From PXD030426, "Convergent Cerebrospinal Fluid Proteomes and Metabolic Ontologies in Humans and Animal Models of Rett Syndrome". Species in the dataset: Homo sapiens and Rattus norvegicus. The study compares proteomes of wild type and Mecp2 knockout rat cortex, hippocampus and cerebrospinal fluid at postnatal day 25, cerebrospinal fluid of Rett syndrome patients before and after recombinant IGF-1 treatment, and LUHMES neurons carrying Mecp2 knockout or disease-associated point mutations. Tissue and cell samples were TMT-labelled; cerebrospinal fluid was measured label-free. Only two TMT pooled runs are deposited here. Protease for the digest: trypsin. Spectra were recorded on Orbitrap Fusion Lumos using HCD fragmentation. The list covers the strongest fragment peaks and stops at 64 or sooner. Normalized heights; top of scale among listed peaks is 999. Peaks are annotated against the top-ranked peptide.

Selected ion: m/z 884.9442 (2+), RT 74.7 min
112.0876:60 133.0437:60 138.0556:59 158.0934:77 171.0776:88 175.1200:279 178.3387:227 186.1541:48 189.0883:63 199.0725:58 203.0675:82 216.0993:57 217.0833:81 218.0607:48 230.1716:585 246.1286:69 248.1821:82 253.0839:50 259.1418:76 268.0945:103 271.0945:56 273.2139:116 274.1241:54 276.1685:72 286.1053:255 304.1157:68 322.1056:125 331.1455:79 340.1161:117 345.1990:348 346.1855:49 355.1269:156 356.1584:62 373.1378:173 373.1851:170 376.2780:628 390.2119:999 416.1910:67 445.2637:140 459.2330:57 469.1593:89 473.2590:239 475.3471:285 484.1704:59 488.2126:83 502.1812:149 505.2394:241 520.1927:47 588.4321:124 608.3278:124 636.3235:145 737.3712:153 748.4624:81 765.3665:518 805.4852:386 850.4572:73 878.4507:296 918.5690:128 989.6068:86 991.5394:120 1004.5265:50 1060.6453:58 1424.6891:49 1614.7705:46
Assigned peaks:
175.1200 y1 +R
276.1685 y2 +T
390.2119 y3 +N
505.2394 y4 +D
1004.5265 y8
1424.6891 y11 +QYE
345.1990 b1 +(+229.16)-D
473.2590 b2 +Q
636.3235 b3 +Y
765.3665 b4 +E
878.4507 b5 +L
991.5394 b6 +L
158.0934 y1-NH3
259.1418 y2-NH3
373.1851 y3-NH3
488.2126 y4-NH3
445.2637 a2
608.3278 a3
737.3712 a4
850.4572 a5
216.0993 internal-NT
246.1286 internal-LC(+57.02)-CO
274.1241 internal-LC(+57.02)
112.0876 Imm-R-NH3
133.0437 Imm-C(cam)
230.1716 whole tag
Sequence: (+229.16)-DQYELLC(+57.02)LDNTR
Est. probability: 99%
Alternative assignments: nothing close
PTMs: a TMT 6/10/11-plex tag on the N-terminus and carbamidomethylation on C7
Theoretical neutral mass: 1767.8664 Da
Observed mass: 1767.874 Da
Residues whose order the peaks leave open: C7-L8